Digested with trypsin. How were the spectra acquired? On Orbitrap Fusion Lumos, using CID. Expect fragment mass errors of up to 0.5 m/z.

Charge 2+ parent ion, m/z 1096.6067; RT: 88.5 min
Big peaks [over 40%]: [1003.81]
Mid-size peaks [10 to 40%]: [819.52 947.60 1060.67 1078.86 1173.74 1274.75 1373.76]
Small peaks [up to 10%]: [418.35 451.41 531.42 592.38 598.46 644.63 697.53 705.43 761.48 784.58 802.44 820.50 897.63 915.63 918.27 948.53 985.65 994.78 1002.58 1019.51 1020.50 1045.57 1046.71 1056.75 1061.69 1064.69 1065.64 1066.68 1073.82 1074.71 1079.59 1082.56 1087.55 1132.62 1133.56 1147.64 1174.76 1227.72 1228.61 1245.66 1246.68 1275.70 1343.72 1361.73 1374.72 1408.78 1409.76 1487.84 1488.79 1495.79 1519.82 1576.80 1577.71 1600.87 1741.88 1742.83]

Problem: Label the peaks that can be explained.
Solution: 451.41 (y1 +K(+304.21)), 598.46 (y2 +F), 697.53 (y3 +V), 784.58 (y4 +S), 947.60 (y5 +Y), 1060.67 (y6 +I), 1147.64 (y7 +S), 1373.76 (y9 +PE), 1487.84 (y10 +N), 1600.87 (y11 +L), 592.38 (b3 +(+304.21)-ASE), 705.43 (b4 +L), 819.52 (b5 +N), 1045.57 (b7 +PE), 1132.62 (b8 +S), 1245.66 (b9 +I), 1408.78 (b10 +Y), 1495.79 (b11 +S), 1741.88 (b13 +VF), 802.44 (b5-NH3), 1227.72 (b9-H2O), 1576.80 (b12-H2O), 820.50 (b5 iso1), 948.53 (y5 iso1), 1061.69 (y6 iso1), 1133.56 (b8 iso1), 1246.68 (b9 iso1), 1374.72 (y9 iso1), 1409.76 (b10 iso1), 1488.79 (y10 iso1), 1577.71 (b12-H2O iso1), 1742.83 (b13 iso1)

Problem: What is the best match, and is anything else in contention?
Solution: (+304.21)-ASELNPESIYSVFK(+304.21) - 99%

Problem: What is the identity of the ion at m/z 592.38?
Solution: The signal at m/z 592.38 corresponds to b3, namely the first 3 residues (ASE), charge 1+.

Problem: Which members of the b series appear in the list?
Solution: b3, b4, b5, b7, b8, b9, b10, b11 and b13.